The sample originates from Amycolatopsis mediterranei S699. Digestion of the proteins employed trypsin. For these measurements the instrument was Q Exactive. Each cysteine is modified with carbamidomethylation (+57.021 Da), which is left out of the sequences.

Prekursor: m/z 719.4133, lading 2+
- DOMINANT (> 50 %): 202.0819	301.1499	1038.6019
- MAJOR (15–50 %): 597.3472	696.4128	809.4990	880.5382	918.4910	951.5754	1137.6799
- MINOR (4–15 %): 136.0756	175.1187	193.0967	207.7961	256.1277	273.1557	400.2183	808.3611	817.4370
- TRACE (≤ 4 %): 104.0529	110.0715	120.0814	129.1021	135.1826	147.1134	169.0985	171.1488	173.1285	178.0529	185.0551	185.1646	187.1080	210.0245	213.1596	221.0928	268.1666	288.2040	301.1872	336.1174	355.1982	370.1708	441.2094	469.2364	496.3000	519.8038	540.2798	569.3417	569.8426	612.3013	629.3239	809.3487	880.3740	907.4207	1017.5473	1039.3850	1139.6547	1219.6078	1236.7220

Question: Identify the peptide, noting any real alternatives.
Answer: {"SNVVSAALVTHALR": 0.99}

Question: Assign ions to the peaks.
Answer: 202.0819 is b2; 1038.6019 is y10; 301.1499 is b3; 1137.6799 is y11; 880.5382 is y8; 597.3472 is y5; 696.4128 is y6; 951.5754 is y9; 809.4990 is y7; 175.1187 is y1; 400.2183 is b4; 273.1557 is a3; 519.8038 is y10^2; 185.1646 is internal LV-28; 629.3239 is b7; 496.3000 is y4; 187.1080 is internal VS; 213.1596 is internal LV; 1236.7220 is y12; 540.2798 is b6-18; 469.2364 is b5-18; 569.8426 is y11^2 iso1; 185.0551 is b2-17; 569.3417 is y11^2; 110.0715 is immonium H; 288.2040 is y2; 612.3013 is b7-17; 169.0985 is internal VS-18